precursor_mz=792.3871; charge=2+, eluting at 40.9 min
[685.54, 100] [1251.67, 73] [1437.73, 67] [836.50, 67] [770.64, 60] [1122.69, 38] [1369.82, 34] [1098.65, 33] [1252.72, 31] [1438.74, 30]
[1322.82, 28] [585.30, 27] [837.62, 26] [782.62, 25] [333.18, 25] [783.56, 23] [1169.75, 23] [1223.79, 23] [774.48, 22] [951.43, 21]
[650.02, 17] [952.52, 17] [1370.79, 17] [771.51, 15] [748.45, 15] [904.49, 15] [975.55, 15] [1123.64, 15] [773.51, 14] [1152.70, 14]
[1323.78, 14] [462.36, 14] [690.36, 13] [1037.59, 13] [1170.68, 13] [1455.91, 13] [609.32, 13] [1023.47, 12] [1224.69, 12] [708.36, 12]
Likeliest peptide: TIAEAFDRAFEADK
Certainty: 99%
Lower-ranked matches: none
Calculated mass: 1582.7627 Da | Intensity explained: 74% | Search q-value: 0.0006 | From protein: Bifunctional purine biosynthesis protein PurH (purH, P12048) | Protein positions: 286-299 | Organism: Bacillus subtilis | Neutral mass: 1582.760 Da | Order not fixed by the main ion series: T1-I2
Annotation:
y12 2+ 685.54
b11 1251.67
b13 1437.73
y7 836.50
b10 1122.69
y12 1369.82
y9 1098.65
b11 M+1 1252.72
b13 M+1 1438.74
b12 1322.82
y10 2+ 585.30
y7 M+1 837.62
y3 333.18
y10 1169.75
y8 951.43
y11 2+ 650.02
y12 M+1 1370.79
b7 748.45
b8 904.49
b9 975.55
b10 M+1 1123.64
y10-NH3 1152.70
b12 M+1 1323.78
y4 462.36
y10 M+1 1170.68
y5 609.32

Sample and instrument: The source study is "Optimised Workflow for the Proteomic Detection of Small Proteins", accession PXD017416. Biological source: Bacillus subtilis subsp. subtilis str. 168. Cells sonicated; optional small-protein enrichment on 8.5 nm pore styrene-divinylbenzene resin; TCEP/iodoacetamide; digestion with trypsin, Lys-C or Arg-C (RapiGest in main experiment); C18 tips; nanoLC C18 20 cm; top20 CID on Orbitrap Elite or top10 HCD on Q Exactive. Sample conditions: strain: 168 trp+; material: cells (intracellular proteins); extract: Lys-C digest; method: LTQ Orbitrap Elite, CID. Protein cleavage by trypsin. Precursor fragmentation: CID. Fragment masses are of low resolution, good to about 0.5 m/z.